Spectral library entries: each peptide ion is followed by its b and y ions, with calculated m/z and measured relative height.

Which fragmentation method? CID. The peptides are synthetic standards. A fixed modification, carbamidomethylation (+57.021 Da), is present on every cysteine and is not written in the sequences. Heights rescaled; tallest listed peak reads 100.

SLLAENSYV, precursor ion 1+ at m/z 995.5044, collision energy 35
[314.207,4] b_3
[385.245,2] b_4
[482.225,6] y_4
[514.287,12] b_5
[611.267,17] y_5
[628.330,16] b_6
[682.304,15] y_6
[715.362,43] b_7
[795.388,22] y_7
[878.425,100] b_8

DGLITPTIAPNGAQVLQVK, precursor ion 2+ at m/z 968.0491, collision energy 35
[286.140,3] b_3
[374.240,3] y_3
[399.224,5] b_4
[487.324,4] y_4
[500.271,20] b_5
[527.306,3] y_10++
[562.825,3] y_11++
[586.392,2] y_5
[597.324,1] b_6
[619.367,2] y_12++
[669.891,2] y_13++
[698.372,6] b_7
[714.451,4] y_6
[718.417,49] y_14++
[768.941,65] y_15++
[785.488,3] y_7
[811.456,31] b_8
[825.483,7] y_16++
[842.509,4] y_8
[882.025,3] y_17++
[882.493,38] b_9
[910.536,8] y_18++
[956.552,2] y_9
[979.546,2] b_10
[1053.605,98] y_10
[1093.589,3] b_11
[1124.642,100] y_11
[1150.610,5] b_12
[1221.647,4] b_13
[1237.726,7] y_12
[1338.774,2] y_13
[1349.706,3] b_14
[1435.827,87] y_14
[1448.774,5] b_15
[1536.874,17] y_15
[1561.858,4] b_16
[1689.917,2] b_17
[1763.043,1] y_17
[1788.985,4] b_18

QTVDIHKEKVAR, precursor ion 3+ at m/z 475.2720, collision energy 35
[345.224,6] y_3
[365.732,20] y_6++
[434.262,17] y_7++
[444.209,2] b_4
[473.319,4] y_4
[490.804,100] y_8++
[548.317,17] y_9++
[597.851,15] y_10++
[602.362,13] y_5
[648.375,4] y_11++
[730.457,6] y_6